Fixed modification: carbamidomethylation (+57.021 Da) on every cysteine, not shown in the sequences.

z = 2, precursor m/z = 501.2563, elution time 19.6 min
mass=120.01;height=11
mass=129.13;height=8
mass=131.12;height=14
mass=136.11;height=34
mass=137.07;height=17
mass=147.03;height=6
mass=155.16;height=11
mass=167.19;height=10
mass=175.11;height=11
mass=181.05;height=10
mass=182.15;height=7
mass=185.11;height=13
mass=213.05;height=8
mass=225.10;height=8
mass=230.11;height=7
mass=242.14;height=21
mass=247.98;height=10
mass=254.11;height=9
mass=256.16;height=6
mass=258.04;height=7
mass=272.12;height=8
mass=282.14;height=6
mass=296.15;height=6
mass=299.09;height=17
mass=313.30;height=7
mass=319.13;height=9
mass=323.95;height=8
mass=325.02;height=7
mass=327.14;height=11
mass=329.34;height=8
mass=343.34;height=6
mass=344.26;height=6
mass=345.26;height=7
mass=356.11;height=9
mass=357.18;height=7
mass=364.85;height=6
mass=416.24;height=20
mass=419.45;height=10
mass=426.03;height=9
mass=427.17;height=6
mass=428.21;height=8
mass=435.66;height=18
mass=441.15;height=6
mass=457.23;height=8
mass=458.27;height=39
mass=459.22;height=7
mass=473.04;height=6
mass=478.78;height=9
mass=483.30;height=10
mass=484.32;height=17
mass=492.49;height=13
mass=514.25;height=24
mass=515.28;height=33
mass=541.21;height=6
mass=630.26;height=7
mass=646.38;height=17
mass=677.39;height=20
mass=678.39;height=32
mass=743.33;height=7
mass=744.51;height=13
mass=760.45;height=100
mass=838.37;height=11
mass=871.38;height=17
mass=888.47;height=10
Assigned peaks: 185.11: y1, 329.34: y3, 416.24: y4, 515.28: y5, 646.38: y6, 760.45: y7, 888.47: y8, 356.11: b3, 167.19: y1-H2O, 871.38: y8-NH3, 242.14: y2 or b2, 492.49: prec-H2O²⁺
Best candidate: IQNMVSSGR[Label:13C(6)15N(4)] (99%)
Modified residues: a heavy SILAC label on R9
Elemental formula: C33[13C]6H70N10[15N]4O14S
Monoisotopic mass: 1000.4999 Da
Precursor mass error: -1.9 ppm
Matched intensity: 32%
Cleavages seen: 7 of 8
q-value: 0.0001
Protein match: Monofunctional C1-tetrahydrofolate synthase, mitochondrial (MTHFD1L, Q6UB35)
Taxon: Homo sapiens
Precursor neutral mass: 1000.498 Da

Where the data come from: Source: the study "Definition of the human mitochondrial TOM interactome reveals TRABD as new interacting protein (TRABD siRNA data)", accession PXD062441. This one is from Homo sapiens. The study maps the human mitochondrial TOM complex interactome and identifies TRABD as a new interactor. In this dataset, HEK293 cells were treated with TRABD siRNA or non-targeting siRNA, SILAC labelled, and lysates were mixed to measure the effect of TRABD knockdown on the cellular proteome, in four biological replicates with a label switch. SILAC-labelled HEK293 Flp-In T-REx cells, siRNA knockdown for 72 h, equal lysate amounts mixed, urea lysis, reduction/alkylation, tryptic in-solution digestion; Vanquish Neo UHPLC coupled to Orbitrap Ascend Tribrid. The sample: strain: HEK293 Flp-In T-REx; material: whole cell lysate; medium: SILAC DMEM high glucose with 10% dialyzed FBS; time: 72 h after siRNA transfection; silac mix: TRABD siRNA versus non-targeting siRNA. Enzymatic digestion was performed using trypsin. Run on Orbitrap Ascend, fragmented with HCD. Fragment masses are of low resolution, good to about 0.5 m/z.